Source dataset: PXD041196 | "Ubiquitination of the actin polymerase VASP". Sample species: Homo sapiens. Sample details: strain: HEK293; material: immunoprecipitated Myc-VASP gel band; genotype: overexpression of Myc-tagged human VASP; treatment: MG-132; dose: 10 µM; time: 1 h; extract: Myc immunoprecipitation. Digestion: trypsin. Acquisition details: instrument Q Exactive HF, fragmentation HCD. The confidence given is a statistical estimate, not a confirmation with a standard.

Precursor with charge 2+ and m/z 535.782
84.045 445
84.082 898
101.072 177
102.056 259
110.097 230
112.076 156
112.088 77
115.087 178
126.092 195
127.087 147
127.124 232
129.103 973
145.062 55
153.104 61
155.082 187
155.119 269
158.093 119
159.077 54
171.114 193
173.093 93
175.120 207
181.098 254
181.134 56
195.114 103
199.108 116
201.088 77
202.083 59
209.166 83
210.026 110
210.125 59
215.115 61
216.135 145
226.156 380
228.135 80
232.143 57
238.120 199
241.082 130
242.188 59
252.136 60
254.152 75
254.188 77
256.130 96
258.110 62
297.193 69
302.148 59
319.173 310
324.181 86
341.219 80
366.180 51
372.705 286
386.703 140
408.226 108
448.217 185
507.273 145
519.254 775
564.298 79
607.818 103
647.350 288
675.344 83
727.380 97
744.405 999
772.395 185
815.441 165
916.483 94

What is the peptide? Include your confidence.
GPTAPKAESGR [secure]

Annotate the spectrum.
  84.05 Imm-E-H2O
  84.08 Imm-K-NH3
  102.06 Imm-E
  112.09 Imm-R-NH3
  127.09 a2
  155.08 b2
  158.09 y1-NH3
  175.12 y1
  215.12 y2-NH3
  228.14 a3
  232.14 y2
  238.12 b3-H2O
  256.13 b3
  297.19 int APK
  302.15 y3-NH3
  319.17 y3
  324.18 y6++
  372.71 y7++
  408.23 y8++
  448.22 y4
  507.27 y10++
  519.25 y5
  647.35 y6
  727.38 y7-NH3
  744.41 y7
  815.44 y8
  916.48 y9

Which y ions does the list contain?
y1, y2, y3, y4, y5, y6, y7, y8, y9 and y10.

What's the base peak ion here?
Assignment for m/z 744.405: y7, i.e. the last 7 residues (PKAESGR), charge 1+.